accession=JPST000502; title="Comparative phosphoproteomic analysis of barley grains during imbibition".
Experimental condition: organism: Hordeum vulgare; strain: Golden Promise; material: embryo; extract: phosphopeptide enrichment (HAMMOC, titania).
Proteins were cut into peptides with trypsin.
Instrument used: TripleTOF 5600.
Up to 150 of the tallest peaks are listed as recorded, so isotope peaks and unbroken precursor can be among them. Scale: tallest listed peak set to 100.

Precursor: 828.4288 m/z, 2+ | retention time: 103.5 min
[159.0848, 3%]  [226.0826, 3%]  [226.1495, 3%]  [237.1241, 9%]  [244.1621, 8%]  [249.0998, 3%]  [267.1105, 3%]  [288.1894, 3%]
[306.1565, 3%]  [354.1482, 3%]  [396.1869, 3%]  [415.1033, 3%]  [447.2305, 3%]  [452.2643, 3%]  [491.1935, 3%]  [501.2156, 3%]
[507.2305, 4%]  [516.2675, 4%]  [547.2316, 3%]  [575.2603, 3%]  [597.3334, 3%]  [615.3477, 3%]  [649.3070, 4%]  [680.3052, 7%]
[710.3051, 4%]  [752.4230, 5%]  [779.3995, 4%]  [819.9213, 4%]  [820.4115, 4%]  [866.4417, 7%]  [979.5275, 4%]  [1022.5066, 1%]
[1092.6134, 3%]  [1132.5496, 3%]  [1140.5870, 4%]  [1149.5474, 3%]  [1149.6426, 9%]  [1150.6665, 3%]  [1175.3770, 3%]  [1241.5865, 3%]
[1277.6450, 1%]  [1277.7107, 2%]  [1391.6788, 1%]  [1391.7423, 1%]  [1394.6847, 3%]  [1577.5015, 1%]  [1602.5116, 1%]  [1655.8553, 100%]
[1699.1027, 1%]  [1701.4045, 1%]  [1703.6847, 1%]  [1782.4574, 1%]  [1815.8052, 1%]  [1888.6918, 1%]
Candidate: TYNQGLINHVGGGTPK, probability 0.99
PTMs: none | Elemental formula: C72H114N22O23 | Theoretical neutral mass: 1654.8427 Da | Precursor error: +0.2 ppm | Share of listed intensity explained: 62% | Cleavages seen: 9 of 15 | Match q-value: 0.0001 | Observed mass: 1654.843 Da | Order not shown by the fragments: T1-Y2, N8-H9, G11-T14, P15-K16
Fragment ions: 244.1621 [y2], 516.2675 [y6], 615.3477 [y7], 866.4417 [y9], 979.5275 [y10], 1092.6134 [y11], 1149.6426 [y12], 1277.7107 [y13], 1391.7423 [y14], 1140.5870 [b10], 597.3334 [y7-H2O], 1394.6847 [b14-H2O], 237.1241 [a2], 819.9213 [precursor-NH3²⁺], 1655.8553 [precursor]